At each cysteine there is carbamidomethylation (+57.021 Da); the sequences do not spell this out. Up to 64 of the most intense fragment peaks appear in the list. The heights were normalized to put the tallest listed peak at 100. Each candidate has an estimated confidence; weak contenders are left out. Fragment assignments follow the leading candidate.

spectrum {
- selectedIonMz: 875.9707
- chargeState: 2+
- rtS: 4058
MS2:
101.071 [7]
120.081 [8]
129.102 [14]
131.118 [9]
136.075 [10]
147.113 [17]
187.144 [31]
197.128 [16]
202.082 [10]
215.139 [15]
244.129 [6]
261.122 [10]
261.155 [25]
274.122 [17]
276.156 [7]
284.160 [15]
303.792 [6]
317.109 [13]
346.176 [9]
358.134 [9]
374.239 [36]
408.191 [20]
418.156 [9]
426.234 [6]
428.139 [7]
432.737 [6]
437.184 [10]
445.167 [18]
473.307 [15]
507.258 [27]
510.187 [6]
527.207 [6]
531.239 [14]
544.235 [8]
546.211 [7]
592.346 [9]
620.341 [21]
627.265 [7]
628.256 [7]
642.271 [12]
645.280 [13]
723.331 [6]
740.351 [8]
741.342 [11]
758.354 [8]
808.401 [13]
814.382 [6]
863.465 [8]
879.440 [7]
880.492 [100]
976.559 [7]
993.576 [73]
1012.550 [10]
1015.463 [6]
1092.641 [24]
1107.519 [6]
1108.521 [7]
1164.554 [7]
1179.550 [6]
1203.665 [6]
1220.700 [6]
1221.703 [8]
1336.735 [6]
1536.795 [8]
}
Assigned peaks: 147.113: y1 | 261.155: y2 | 374.239: y3 | 473.307: y4 | 880.492: y7 | 993.576: y8 | 1092.641: y9 | 1220.700: y10 | 1536.795: y13 | 215.139: b2 | 531.239: b5 | 129.102: y1-H2O | 244.129: y2-NH3 | 863.465: y7-NH3 | 1203.665: y10-NH3 | 197.128: b2-H2O | 284.160: b3-H2O | 642.271: b6-NH3 | 740.351: b7-H2O | 741.342: b7-NH3 | 187.144: a2 | 202.082: int SN | 261.122: int PY | 317.109: int SND | 358.134: int NDQ | 408.191: int PYF | 418.156: int TSND | 445.167: int SNDQ | 507.258: int PYFV | 620.341: int PYFVI | 101.071: immonium Q | 120.081: immonium F | 136.075: immonium Y | 1221.703: y10 13C
Sequence: ITSNDQVLPYFVINK [0.99]
Formula: C81H127N19O24; Calculated mass: 1749.9301 Da; Error: -1.9 ppm; Intensity explained: 73%; Bond coverage: 9 of 14

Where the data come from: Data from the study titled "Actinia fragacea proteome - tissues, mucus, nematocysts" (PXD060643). Species: Actinia fragacea. Recorded for this sample: material: nematocysts; extract: SDT buffer protein extract, trypsin digest. The sample was digested using trypsin. The instrument was Q Exactive HF.